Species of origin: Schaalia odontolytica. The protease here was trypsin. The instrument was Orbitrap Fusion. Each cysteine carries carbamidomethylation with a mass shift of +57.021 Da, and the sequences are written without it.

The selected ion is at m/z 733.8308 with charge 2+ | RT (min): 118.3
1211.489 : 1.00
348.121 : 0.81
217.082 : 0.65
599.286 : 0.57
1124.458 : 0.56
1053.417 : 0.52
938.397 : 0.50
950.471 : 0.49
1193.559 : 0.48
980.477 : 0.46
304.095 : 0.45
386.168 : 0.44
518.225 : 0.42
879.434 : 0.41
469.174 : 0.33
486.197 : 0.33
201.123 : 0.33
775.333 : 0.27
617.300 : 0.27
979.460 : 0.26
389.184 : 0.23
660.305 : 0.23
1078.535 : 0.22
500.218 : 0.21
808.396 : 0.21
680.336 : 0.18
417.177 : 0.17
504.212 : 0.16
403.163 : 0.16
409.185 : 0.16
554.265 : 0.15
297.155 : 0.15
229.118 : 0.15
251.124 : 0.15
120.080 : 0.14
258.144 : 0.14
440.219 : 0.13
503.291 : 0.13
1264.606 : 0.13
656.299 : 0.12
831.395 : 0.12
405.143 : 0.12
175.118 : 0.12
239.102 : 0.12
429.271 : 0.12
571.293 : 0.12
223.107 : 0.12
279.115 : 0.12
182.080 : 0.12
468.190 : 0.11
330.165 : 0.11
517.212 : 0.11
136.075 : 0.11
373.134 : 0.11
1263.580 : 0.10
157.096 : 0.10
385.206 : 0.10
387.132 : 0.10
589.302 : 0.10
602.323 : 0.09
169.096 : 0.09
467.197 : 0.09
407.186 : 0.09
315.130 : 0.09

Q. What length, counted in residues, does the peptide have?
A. Number of residues: 13.

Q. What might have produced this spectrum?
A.
1) VGVSADYDQQNDR (almost certain)

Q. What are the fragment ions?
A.
mz,ion
136.075,immonium Y
157.096,b2
175.118,y1
258.144,VSA internal
486.197,DQQN internal
660.305,y5
775.333,y6
938.397,y7
1053.417,y8
1124.458,y9
1211.489,y10